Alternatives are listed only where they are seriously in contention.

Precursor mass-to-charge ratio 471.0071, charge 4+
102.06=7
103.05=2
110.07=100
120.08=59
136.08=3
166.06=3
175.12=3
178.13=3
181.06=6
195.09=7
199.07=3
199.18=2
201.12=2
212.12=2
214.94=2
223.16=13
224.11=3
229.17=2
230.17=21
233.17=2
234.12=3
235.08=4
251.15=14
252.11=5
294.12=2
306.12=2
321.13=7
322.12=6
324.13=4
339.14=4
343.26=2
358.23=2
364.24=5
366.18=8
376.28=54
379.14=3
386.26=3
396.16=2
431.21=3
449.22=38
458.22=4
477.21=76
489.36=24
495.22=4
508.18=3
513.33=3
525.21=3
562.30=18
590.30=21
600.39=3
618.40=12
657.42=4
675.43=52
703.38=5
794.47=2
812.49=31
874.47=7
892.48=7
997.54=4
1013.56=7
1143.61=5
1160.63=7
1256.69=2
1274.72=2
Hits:
1. EDLHILFSNHGEIK(+229.16): 99%
Modifications: a TMT 6/10/11-plex tag on K14
Elemental formula: C82[13C]4H134N21[15N]O25
Calculated monoisotopic mass: 1879.9995 Da
Cleavages seen: 8 of 13
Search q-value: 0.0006
From protein: Lupus La protein (SSB, P05455)
Precursor neutral mass: 1879.999 Da
Marked peaks: 110.07 is imm(H) | 477.21 is b4-H2O | 120.08 is imm(F) | 376.28 is y1 | 675.43 is y4 | 812.49 is y5 | 489.36 is y2 | 590.30 is b5-H2O | 230.17 is cleaved tag | 251.15 is int LH | 223.16 is int LH-CO | 618.40 is y3 | 366.18 is int DLH | 1160.63 is y8 | 102.06 is a1 | 1013.56 is y7 | 321.13 is int SNH-H2O | 195.09 is int HG | 1143.61 is y8-NH3 | 703.38 is b6-H2O | 252.11 is int NH | 364.24 is int LHI | 339.14 is int SNH | 657.42 is y4-H2O | 495.22 is b4 | 324.13 is int HGE | 600.39 is y3-H2O | 224.11 is int NH-CO | 306.12 is int HGE-H2O | 396.16 is int SNHG | 1256.69 is y9-NH3 | 794.47 is y5-H2O

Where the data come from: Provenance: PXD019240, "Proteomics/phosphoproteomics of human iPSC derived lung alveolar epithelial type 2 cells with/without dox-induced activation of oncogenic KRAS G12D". Taxon: Homo sapiens. Experimental condition: strain: iPSC line with NKX2-1 GFP and SFTPC tdTomato reporters; material: iPSC-derived alveolar epithelial type 2 cells; genotype: doxycycline-inducible KRAS G12D in AAVS1; extract: whole proteome; tmt mix: doxycycline vs vehicle. The peptides result from digestion with trypsin. Tandem mass spectra were obtained on Q Exactive HF-X. The software merged each recognised isotope cluster into one peak at charge 1.